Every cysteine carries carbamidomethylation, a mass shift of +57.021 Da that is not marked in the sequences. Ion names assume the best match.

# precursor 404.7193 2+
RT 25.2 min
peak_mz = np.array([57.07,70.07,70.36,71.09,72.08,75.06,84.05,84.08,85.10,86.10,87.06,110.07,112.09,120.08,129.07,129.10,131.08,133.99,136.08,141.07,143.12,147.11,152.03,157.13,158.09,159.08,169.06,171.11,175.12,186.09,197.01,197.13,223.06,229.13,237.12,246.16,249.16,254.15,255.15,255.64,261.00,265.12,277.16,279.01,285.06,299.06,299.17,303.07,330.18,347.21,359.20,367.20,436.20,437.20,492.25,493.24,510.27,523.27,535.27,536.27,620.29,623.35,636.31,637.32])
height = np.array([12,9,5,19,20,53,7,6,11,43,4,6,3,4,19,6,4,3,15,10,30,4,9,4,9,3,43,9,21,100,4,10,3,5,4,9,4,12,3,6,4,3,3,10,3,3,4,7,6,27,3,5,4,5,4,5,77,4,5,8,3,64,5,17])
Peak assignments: y1 +R at 175.12, y2 +A at 246.16, y3 +T at 347.21, y4 +Y at 510.27, y4^2 at 255.64, y5 +I at 623.35, b2 +GQ at 186.09, b3 +I at 299.17, y2-NH3 at 229.13, y3-NH3 at 330.18, y4-NH3 at 493.24, y6-H2O^2 at 367.20, b2-NH3 at 169.06, a2 at 158.09, int. YT-CO at 237.12, int. IY-CO at 249.16, int. YT at 265.12, int. IY at 277.16, imm Q-NH3 at 84.05, imm L/I at 86.10, imm R-NH3 at 112.09, imm Y at 136.08
Hits: {"GQIYTAR": "98%"}
Elemental formula: C35H57N11O11; Theoretical neutral mass: 807.4239 Da; Precursor error: +0.2 ppm; Cleavages seen: 5 of 6; Precursor neutral mass: 807.424 Da

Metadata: The peptides result from digestion with trypsin. Spectra were acquired on Q Exactive.